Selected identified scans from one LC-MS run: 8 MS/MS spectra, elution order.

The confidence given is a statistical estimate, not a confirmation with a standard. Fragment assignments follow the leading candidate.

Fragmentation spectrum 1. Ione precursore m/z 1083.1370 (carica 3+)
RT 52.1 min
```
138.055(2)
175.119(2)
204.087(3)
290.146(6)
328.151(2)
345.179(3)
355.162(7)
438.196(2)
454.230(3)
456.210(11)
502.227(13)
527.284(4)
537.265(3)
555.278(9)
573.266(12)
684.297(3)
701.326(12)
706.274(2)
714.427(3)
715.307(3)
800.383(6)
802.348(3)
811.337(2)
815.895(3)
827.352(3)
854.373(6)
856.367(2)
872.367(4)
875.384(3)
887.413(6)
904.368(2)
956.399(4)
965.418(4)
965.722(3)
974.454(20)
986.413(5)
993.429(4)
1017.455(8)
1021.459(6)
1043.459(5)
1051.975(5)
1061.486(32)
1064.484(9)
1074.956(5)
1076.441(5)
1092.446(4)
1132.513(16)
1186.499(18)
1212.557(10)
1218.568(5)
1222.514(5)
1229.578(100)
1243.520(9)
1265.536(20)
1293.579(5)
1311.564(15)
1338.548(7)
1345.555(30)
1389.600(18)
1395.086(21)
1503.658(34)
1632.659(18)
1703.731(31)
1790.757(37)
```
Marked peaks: y1 +R = 175.119, y2 +D = 290.146, y4 +PD = 502.227, y5 +A = 573.266, y6 +Q = 701.326, y7 +V = 800.383, y8 +S = 887.413, y9 +S = 974.454, y10 +S = 1061.486, y11 +A = 1132.513, y12 +P = 1229.578, y13 +C[+57.0215] = 1389.600, y14 +N = 1503.658, y16 +AE = 1703.731, y17 +S = 1790.757, y23^2+ = 1186.499, y25^2+ +SA = 1265.536, y26^2+ +C[+57.0215] = 1345.555, y27^2+ +V = 1395.086, b3 +TPE = 328.151, b4 +Q = 456.210, b5 +V = 555.278, b6 +C[+57.0215] = 715.307, b7 +S = 802.348, b21^2+ = 1092.446, y6-17 = 684.297, y12-17 = 1212.557, b4-18 = 438.196, b5-18 = 537.265, b12-17 = 1243.520, a5 = 527.284, precursor-17^3+ = 1076.441, int. PEQ = 355.162, int. PEQV = 454.230
First choice: TPEQVC[+57.0215]SAC[+57.0215]GAVGHSAENC[+57.0215]PASSSVQAPDDR via the M+3 peak (confidence 0.99)
Modifications: carbamidomethylation on C6, carbamidomethylation on C9 and carbamidomethylation on C19 | Monoisotopic mass: 3243.3615 Da | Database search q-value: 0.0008 | Residues whose order the peaks leave open: T1-E3, C9-H14, A16-E17, P28-D29

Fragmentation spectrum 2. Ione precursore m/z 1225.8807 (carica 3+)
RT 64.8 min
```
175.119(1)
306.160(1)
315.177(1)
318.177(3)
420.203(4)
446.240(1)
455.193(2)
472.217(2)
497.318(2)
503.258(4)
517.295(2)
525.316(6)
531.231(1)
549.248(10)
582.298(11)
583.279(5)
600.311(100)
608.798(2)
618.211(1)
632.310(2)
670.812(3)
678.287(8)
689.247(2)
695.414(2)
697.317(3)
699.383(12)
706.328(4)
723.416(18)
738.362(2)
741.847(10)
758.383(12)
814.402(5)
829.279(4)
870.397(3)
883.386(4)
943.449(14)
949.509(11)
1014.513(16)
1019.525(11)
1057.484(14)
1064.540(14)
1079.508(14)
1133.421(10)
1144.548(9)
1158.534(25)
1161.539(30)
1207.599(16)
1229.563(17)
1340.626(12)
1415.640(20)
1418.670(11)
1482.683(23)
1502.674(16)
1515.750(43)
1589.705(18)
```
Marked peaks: y3 +GNK = 318.177, y4 +Q = 446.240, y5 +G = 503.258, y6 +P = 600.311, y7 +V = 699.383, y8 +D = 814.402, y9 +E = 943.449, y10 +N = 1057.484, y11 +T = 1158.534, y12 +A = 1229.563, y14 +GE = 1415.640, y15 +S = 1502.674, y16 +S = 1589.705, b3 +TGR = 315.177, b5 +PL = 525.316, b7 +PT = 723.416, b9 +PE = 949.509, b10 +D = 1064.540, b12 +M[+15.9949]E = 1340.626, b12^2+ = 670.812, b13^2+ +A = 706.328, b14 +A = 1482.683, b14^2+ = 741.847, y6-17 = 583.279, b13-18^2+ = 697.317, a5 = 497.318, int. PEDM[+15.9949]E = 618.211, int. PEDM[+15.9949]EA = 689.247
First choice: TGRPLPTPEDM[+15.9949]EAALNDC[+57.0215]TSSGEATNEDVPGQGNK via the M+1 peak (confidence 0.90); or TGRPLPTPEDM[+15.9949]EAALN[+0.9840]DC[+57.0215]TSSGEATNEDVPGQGNK (confidence 0.10)
Deamidation and a 13C precursor both add about 1 Da.
Modifications: oxidation on M11 and carbamidomethylation on C18 | Monoisotopic mass: 3673.6108 Da | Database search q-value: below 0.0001 | Residues whose order the peaks leave open: T1-R3, P4-L5, P6-T7, P8-E9, M11-E12, L15-T19, G22-E23, G33-K35

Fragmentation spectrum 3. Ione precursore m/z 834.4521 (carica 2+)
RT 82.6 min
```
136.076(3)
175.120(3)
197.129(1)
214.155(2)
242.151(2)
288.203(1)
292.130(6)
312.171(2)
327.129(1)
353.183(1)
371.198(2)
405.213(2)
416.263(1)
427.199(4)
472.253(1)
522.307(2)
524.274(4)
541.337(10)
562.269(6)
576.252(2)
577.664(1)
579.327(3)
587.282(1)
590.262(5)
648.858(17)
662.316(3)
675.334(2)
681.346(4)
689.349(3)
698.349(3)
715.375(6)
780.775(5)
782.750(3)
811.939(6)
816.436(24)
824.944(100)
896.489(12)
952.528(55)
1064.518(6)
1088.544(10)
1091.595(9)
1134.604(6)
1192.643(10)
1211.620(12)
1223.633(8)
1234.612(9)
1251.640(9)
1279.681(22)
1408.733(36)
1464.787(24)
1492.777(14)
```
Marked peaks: y1 +R = 175.120, y2 +L = 288.203, y3 +Q = 416.263, y4 +Y = 579.327, y7 +PLY = 952.528, y10^2+ +STR = 648.858, b2 +QL = 242.151, b6 = 715.375, b10 = 1251.640, b12 +QL = 1492.777, y8-17 = 1091.595, y9-17 = 1192.643, y10-17 = 1279.681, y11-17 = 1408.733, b3-18 = 353.183, b6-17 = 698.349, b10-17 = 1234.612, b11-18^2+ = 681.346, a2 = 214.155, a12 = 1464.787, precursor-18^2+ = 824.944, int. YQ = 292.130, int. YQL = 405.213, Y immonium = 136.076
First choice: QLESTRPLYYQLR via the M+1 peak (confidence 0.99)
Modifications: none | Monoisotopic mass: 1665.8839 Da | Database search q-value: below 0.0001 | Residues whose order the peaks leave open: Q1-L2, S4-R6, P7-Y9

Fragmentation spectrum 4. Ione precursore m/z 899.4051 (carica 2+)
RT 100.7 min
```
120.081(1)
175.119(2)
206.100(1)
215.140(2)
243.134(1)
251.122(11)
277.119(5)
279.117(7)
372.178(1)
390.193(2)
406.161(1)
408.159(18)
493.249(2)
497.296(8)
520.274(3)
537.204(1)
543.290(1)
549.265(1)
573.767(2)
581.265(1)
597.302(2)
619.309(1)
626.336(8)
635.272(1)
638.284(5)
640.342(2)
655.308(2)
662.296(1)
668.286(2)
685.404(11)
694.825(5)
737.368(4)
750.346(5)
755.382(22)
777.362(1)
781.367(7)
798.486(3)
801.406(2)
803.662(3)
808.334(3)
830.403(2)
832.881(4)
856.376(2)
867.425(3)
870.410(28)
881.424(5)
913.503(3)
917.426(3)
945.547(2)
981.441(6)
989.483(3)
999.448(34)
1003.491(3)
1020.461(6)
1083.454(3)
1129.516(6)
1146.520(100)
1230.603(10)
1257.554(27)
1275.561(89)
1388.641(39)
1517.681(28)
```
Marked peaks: y1 +R = 175.119, y4 +GHK = 497.296, y5 +E = 626.336, y6 +E = 755.382, y7 +D = 870.410, y8 +E = 999.448, y9 +F = 1146.520, y9^2+ = 573.767, y10 +E = 1275.561, y10^2+ = 638.284, y11 +I = 1388.641, y11^2+ = 694.825, y12 +E = 1517.681, y13^2+ +F = 832.881, b2 +MF = 279.117, b3 +E = 408.159, y6-18 = 737.368, y8-18 = 981.441, y10-18 = 1257.554, y12-18^2+ = 750.346, a2 = 251.122, int. EI-28 = 215.140, int. EI = 243.134, int. FE = 277.119, int. EIE = 372.178, int. EFE = 406.161, F immonium = 120.081
First choice: MFEIEFEDEEGHKR via the M+2 peak (confidence 0.99)
Modifications: none | Monoisotopic mass: 1794.7883 Da | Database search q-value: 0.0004 | Residues whose order the peaks leave open: G11-K13

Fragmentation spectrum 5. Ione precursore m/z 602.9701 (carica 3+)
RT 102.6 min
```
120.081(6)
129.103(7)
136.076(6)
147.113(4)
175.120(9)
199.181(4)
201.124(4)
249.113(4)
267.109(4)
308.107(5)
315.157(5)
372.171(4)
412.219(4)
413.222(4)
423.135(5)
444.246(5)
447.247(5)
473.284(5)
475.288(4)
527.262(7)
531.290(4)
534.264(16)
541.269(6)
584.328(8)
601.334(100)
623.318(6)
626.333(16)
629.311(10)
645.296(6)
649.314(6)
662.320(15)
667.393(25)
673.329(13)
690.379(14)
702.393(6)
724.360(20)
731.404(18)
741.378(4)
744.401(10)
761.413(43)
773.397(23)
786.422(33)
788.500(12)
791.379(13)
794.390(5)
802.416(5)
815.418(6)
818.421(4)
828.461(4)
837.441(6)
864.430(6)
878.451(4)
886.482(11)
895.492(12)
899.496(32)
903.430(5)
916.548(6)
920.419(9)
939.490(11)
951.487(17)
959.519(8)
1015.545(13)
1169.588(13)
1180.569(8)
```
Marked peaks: y1 +R = 175.120, y5 = 534.264, y6 +Q = 662.320, y7 +E = 791.379, y8 +E = 920.419, y10 +FI = 1180.569, b4 = 527.262, b5 +V = 626.333, b6 +F = 773.397, b7 +I = 886.482, y6-17 = 645.296, F immonium = 120.081
First choice: LFEHVFIEEQSQSGR via the M+1 peak (confidence 0.99)
Modifications: none | Monoisotopic mass: 1804.8744 Da | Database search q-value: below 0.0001 | Residues whose order the peaks leave open: L1-H4, S11-G14

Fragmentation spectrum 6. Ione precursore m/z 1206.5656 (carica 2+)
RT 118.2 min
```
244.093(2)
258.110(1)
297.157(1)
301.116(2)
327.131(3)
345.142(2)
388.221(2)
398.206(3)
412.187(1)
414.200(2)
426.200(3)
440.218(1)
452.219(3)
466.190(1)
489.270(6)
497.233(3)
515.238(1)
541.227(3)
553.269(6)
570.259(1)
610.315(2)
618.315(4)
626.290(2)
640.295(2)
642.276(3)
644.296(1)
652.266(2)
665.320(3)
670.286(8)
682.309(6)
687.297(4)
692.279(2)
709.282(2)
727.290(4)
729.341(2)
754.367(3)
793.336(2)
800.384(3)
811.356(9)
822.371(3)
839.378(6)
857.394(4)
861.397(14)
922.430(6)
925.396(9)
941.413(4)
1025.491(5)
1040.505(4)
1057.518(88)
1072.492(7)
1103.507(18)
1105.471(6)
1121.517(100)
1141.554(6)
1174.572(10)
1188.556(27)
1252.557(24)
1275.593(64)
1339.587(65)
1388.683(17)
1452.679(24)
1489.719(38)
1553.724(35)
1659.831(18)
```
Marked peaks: y4 = 452.219, y5 +T = 553.269, y6 +E = 682.309, y7 +E = 811.356, y8 +N = 925.396, y10 +PV = 1121.517, y11 +M = 1252.557, y12 +S = 1339.587, y13 +I = 1452.679, y14 +T = 1553.724, b3 +GAE = 258.110, b4 +S = 345.142, b7 +VNE = 687.297, b9 +GL = 857.394, y4-64 = 388.221, y5-64 = 489.270, y6-64 = 618.315, y7-18 = 793.336, y8-64 = 861.397, y10-64 = 1057.518, y10-18 = 1103.507, y11-64 = 1188.556, y12-64 = 1275.593, y13-64 = 1388.683, y14-64 = 1489.719, y16-64 = 1659.831, b4-18 = 327.131, b5-18 = 426.200, b6-17 = 541.227, b8-17 = 727.290, b10-17 = 941.413, b12-17 = 1141.554, int. NE = 244.093, int. NEG = 301.116, int. NEGL = 414.200, int. PVNE = 440.218
First choice: GAESVNEGLTISMPVNEETGM[+15.9949]TK via the M+2 peak (confidence 0.99)
Modifications: oxidation on M21 | Monoisotopic mass: 2409.1040 Da | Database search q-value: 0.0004 | Residues whose order the peaks leave open: G1-E3, V5-E7, G8-L9, P14-V15, G20-K23

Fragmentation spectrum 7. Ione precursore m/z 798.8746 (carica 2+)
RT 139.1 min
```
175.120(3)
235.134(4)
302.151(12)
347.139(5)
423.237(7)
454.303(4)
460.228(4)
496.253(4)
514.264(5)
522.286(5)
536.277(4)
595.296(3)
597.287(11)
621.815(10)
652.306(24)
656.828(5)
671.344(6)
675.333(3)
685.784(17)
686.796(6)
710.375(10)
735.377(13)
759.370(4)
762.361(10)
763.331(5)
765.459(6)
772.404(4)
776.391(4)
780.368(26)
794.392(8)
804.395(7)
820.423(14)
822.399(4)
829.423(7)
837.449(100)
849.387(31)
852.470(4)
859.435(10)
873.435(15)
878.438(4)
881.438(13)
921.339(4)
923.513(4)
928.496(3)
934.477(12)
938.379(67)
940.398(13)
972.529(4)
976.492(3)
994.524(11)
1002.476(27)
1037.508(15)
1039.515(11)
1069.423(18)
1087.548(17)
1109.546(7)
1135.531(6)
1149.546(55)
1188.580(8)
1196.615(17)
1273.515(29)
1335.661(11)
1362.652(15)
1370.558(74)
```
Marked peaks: y1 +R = 175.120, y5 = 460.228, y6 +H = 597.287, y7 +I = 710.375, y8 +Y = 873.435, y9 +E = 1002.476, y10 +F = 1149.546, y12 +NV = 1362.652, b3 +TMN = 347.139, b9 = 1135.531
First choice: TMNVFEYIHNGGGR via the M+2 peak (confidence 0.90)
Modifications: none | Monoisotopic mass: 1593.7358 Da | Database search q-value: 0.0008 | Residues whose order the peaks leave open: T1-M2, N10-G13

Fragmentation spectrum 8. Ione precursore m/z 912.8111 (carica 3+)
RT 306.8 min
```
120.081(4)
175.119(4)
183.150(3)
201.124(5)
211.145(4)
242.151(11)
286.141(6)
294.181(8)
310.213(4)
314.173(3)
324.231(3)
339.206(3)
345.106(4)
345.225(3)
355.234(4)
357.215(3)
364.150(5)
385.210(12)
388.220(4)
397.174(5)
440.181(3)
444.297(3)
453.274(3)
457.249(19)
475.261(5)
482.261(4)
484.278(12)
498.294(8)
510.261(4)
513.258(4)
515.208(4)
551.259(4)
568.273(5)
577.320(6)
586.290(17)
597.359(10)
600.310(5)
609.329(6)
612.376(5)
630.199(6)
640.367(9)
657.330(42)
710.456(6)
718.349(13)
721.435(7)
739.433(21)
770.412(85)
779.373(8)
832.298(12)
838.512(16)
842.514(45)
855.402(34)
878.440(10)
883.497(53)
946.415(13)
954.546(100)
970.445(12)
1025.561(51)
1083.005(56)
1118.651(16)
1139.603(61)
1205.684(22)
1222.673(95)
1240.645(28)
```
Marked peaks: y2 +FK = 294.181, y3 +Y = 457.249, y4 +E = 586.290, y5 +A = 657.330, y6 +L = 770.412, y7 +I = 883.497, y8 +A = 954.546, y9 +A = 1025.561, y10 +N = 1139.603, y11 +T = 1240.645, b2 +LQ = 242.151, b3 +L = 355.234, b6 +N[+0.9840]GL = 640.367, b7 +V = 739.433, b8 +V = 838.512, y4-18 = 568.273, b5-17 = 510.261, b7-18 = 721.435, a6 = 612.376, int. LN[+0.9840]G = 286.141, int. LAE = 314.173, int. GGDD = 345.106, int. AEY = 364.150, int. N[+0.9840]GLV = 385.210, int. EYF = 440.181, F immonium = 120.081
First choice: LQLN[+0.9840]GLVVIGGDDSNTNAAILAEYFK (confidence 0.95)
Modifications: deamidation on N4 | Monoisotopic mass: 2735.4018 Da | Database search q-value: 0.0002 | Residues whose order the peaks leave open: L1-Q2, N4-L6, I9-N15, F25-K26

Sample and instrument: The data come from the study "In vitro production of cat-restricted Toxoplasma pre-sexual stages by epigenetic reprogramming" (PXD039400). Organisms in this study: Homo sapiens and Toxoplasma gondii RH. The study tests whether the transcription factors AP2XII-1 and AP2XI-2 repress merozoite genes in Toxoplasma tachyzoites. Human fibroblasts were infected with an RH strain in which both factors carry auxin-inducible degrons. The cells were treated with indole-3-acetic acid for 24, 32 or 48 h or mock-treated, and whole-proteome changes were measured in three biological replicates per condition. Infected human fibroblasts were lysed in cell lysis buffer. Proteins were stacked on a NuPAGE gel and digested in-gel with trypsin. NanoLC-MS/MS used a 200 cm µPAC column, a 360-min gradient and a Q Exactive HF. Protein digestion was performed with trypsin. Spectra were acquired on Q Exactive HF.